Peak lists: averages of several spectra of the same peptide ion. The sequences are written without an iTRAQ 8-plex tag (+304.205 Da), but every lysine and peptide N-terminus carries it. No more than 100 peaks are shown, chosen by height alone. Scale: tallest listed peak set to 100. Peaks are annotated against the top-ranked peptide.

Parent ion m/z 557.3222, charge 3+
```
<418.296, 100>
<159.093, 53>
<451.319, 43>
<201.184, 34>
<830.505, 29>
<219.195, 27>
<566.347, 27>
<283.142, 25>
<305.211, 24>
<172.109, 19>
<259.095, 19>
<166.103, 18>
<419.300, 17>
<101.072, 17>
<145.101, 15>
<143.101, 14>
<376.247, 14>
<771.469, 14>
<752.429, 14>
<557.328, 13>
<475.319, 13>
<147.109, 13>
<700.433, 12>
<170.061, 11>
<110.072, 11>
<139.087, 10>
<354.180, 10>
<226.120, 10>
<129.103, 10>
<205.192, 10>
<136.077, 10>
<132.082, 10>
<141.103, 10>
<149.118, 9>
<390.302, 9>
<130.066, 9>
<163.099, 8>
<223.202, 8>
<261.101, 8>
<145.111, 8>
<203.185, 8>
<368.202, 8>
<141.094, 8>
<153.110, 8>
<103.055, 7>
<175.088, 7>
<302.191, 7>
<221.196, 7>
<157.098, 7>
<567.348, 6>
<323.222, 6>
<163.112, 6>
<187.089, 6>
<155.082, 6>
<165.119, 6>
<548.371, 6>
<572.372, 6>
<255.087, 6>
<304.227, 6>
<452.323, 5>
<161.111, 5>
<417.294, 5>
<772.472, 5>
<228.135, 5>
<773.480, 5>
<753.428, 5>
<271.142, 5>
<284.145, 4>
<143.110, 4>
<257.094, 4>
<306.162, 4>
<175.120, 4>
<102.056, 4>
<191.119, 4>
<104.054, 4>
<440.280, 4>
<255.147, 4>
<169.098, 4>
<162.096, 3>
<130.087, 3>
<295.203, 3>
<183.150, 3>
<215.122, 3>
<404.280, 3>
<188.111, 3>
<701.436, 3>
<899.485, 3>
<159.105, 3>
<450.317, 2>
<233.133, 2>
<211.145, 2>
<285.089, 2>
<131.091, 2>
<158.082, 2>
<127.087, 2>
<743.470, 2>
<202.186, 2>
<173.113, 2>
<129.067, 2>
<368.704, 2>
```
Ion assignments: y1 +K = 451.319, y2 +D = 566.347, y3 +W = 752.429, y4 +F = 899.485, b1 +L = 418.296, b3 +PG = 572.372, b4 +Q = 700.433, b5 +A = 771.469, y3-NH3++ = 368.202, a1 = 390.302, a5 = 743.470, precursor+++ = 557.328, internal-PGQ = 283.142, internal-PGQA = 354.180, immonium Q = 101.072, immonium W = 159.093, whole tag = 305.211, internal-PGQ M+1 = 284.145, y3-NH3++ M+1 = 368.704, b1 M+1 = 419.300, y1 M+1 = 452.323, y2 M+1 = 567.348, b4 M+1 = 701.436, y3 M+1 = 753.428, b5 M+1 = 772.472, b5 M+2 = 773.480
Best candidate: LPGQAFWDK, 0.99
Elemental formula: C65[13C]14H120N18[15N]2O19 | Share of listed intensity explained: 43% | Backbone bonds with an ion: 7 of 8 | Organism: Escherichia coli | Order not shown by the fragments: P2-G3

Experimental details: The sample comes from Escherichia coli. Which fragmentation method? HCD.